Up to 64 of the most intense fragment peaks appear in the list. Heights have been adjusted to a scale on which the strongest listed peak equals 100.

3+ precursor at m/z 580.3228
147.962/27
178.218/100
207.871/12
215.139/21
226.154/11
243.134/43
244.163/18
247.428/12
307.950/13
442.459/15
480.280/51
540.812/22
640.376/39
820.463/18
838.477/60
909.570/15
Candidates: {"LEVSMVK(+114.04)PTPGLTPR": "strong, 90%"}
Formula: C76H131N21O23S | Calculated mass: 1737.9447 Da | Precursor error: +1.1 ppm | Intensity explained: 43% | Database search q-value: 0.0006 | From protein: Borealin (CDCA8, Q53HL2) | Position in protein: 177-191 | Protein's organism: Homo sapiens | Precursor neutral mass: 1737.947 Da | Order not shown by the fragments: L1-E2, V3-V6, P8-T9, P10-R15
Assigned peaks: {"y6": 640.38, "y8": 838.48, "y9++": 540.81, "b2": 243.13, "y8-H2O": 820.46, "a2": 215.14}

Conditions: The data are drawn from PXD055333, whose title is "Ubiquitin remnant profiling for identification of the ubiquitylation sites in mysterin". Organism of origin: Homo sapiens. The sample was digested using trypsin. Spectra from Orbitrap Fusion Lumos, fragmentation method HCD.